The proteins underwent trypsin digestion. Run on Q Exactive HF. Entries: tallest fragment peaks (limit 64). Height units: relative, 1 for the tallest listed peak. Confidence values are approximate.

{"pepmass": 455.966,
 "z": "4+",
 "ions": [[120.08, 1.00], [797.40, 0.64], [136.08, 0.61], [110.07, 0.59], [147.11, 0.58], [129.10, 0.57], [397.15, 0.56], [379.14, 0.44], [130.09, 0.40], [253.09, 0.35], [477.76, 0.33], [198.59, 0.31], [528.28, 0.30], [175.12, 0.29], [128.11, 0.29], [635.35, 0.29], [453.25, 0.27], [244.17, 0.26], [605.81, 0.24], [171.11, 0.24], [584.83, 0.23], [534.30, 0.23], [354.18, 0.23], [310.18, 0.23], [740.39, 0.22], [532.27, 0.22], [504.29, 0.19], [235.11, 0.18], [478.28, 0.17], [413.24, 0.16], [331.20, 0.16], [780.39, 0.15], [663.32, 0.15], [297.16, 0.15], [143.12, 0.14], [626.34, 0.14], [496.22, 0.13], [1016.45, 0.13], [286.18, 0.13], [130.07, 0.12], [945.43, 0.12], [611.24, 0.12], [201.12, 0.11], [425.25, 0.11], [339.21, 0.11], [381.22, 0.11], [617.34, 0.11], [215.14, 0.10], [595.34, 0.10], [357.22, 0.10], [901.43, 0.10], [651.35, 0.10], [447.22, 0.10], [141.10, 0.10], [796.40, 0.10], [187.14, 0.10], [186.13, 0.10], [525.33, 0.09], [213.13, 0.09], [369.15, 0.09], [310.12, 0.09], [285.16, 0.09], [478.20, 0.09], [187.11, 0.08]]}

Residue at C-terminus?
Lysine, i.e. K.

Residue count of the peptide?
Its length is 15 residues.

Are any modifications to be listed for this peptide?
No modification to report.

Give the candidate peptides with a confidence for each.
HDGSVDFNRPWEAYK 99%

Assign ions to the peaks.
120.08,imm. F
136.08,imm. Y
110.07,imm. H
147.11,y1
129.10,y1-H2O
397.15,b4
379.14,b4-H2O
130.09,y1-NH3
253.09,b2
605.81,y9²⁺
310.18,y2
532.27,y8²⁺
235.11,AY internal
663.32,y10²⁺
496.22,b5
611.24,b6
381.22,y3
369.15,a4
310.12,b3
478.20,b5-H2O
187.11,SV internal